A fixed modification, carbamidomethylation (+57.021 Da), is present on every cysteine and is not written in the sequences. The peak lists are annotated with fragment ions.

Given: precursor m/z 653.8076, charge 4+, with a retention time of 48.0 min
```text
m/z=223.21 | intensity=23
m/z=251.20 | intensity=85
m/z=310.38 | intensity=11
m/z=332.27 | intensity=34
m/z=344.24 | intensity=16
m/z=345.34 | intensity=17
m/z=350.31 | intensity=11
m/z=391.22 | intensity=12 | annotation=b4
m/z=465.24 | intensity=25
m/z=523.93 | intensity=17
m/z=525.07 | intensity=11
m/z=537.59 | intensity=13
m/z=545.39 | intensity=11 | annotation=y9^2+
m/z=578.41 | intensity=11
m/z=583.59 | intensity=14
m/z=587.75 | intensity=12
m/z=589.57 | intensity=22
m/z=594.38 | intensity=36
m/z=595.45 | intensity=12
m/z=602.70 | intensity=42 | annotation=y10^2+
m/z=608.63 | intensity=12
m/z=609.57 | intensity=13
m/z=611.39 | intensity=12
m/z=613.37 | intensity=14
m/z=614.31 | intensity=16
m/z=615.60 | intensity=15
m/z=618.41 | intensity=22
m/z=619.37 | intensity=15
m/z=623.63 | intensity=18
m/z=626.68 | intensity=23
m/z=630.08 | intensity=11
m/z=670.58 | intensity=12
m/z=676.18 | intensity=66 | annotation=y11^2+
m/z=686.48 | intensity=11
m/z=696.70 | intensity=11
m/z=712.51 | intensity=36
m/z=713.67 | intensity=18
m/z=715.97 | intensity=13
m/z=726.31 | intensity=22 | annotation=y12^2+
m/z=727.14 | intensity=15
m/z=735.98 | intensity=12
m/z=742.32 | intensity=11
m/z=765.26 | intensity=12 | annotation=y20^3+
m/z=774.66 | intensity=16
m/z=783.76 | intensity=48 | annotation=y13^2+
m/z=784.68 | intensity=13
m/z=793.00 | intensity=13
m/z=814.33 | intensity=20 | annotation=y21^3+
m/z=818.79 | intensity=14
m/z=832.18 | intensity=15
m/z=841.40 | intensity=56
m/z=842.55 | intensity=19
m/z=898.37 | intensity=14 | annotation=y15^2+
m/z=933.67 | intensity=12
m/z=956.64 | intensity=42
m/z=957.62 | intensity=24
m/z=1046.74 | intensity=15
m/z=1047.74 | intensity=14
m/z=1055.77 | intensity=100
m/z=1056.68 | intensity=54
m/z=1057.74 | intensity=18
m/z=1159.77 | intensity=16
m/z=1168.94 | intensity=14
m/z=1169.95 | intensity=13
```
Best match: GDFAKANNNDNTFNQVSEDLRSR
Confidence in the match: 0.90
Modifications: none
Formula: C107H166N36O41
Calculated mass: 2611.2011 Da
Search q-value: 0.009
Observed mass: 2611.201 Da

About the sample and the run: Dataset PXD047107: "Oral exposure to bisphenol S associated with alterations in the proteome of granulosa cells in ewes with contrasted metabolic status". This one is from Ovis aries. Sample details: strain: Ile-de-France; material: granulosa cells from preovulatory follicles; fraction: gel band 1. Digestion: trypsin. Spectrometer: LTQ Orbitrap Velos. Fragments were measured at unit resolution, so match them within 0.5 m/z.